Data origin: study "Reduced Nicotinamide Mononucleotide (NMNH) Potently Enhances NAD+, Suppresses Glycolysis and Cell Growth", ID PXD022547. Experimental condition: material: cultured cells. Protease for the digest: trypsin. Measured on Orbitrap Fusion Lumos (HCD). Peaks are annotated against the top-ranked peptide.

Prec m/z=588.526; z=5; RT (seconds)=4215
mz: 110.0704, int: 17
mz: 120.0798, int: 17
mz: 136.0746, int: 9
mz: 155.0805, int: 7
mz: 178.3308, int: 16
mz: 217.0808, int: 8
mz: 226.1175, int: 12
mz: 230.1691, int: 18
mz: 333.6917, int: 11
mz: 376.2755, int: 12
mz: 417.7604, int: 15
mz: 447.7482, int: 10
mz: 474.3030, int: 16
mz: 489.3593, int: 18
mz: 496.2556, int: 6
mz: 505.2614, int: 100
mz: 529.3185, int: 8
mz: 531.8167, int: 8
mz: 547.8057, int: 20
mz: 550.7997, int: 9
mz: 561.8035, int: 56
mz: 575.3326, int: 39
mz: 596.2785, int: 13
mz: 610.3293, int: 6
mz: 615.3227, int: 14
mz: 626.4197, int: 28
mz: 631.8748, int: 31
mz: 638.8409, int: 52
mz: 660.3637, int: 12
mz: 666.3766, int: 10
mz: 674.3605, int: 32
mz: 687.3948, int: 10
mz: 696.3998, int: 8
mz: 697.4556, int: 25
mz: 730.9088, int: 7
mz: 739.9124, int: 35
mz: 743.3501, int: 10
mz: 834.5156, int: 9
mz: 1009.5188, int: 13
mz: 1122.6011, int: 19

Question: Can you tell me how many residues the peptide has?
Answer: It contains 23 residues.

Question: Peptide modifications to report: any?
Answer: Yes (a TMT 6/10/11-plex tag on the N-terminus and a TMT 6/10/11-plex tag on K22).

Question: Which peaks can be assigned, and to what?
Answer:
  489.36 y2 +K[+229.1629]L
  626.42 y3 +H
  697.46 y4 +A
  834.52 y5 +H
  417.76 y5^2+
  474.30 y6^2+ +L
  531.82 y7^2+ +D
  575.33 y8^2+ +S
  631.87 y9^2+ +L
  696.40 y10^2+ +E
  739.91 y11^2+ +S
  529.32 b3 +[+229.1629]-AVE
  666.38 b4 +H
  333.69 b4^2+
  447.75 b6^2+ +LD
  1009.52 b7 +D
  505.26 b7^2+
  1122.60 b8 +L
  561.80 b8^2+
  610.33 b9^2+ +P
  638.84 b10^2+ +G
  674.36 b11^2+ +A
  687.39 y10-18^2+
  496.26 b7-18^2+
  155.08 internal-PG
  217.08 internal-SE
  226.12 internal-PGA
  110.07 imm H
  230.17 cleaved tag

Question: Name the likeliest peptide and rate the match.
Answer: [+229.1629]-AVEHLDDLPGALSELSDLHAHK[+229.1629]L (confident, 99%)

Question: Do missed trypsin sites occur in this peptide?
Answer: The number of missed sites is 1: after K22.

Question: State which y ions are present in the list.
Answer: y2, y3, y4, y5, y6, y7, y8, y9, y10 and y11.